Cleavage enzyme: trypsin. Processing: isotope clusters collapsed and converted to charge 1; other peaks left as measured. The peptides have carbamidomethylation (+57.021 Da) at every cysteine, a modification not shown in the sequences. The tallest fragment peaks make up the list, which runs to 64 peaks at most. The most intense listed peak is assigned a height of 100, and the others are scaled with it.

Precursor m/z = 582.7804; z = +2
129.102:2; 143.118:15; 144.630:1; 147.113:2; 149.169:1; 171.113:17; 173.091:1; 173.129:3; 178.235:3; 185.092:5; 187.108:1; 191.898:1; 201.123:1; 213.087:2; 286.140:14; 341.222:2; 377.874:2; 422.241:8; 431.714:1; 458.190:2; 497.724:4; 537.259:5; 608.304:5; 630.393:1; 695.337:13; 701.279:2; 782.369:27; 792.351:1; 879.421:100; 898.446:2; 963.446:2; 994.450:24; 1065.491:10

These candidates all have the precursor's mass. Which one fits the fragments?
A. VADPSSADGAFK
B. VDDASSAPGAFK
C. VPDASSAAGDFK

VADPSSADGAFK, labeled A.

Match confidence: 0.99
Identified fragments:
- 147.113: y1+
- 422.241: y4+
- 608.304: y6+
- 695.337: y7+
- 782.369: y8+
- 879.421: y9+
- 994.450: y10+
- 497.724: y10++
- 1065.491: y11+
- 171.113: b2+
- 286.140: b3+
- 129.102: y1-H2O+
- 143.118: a2+
- 185.092: int(PS)
- 213.087: int(DP)
- 458.190: int(PSSAD)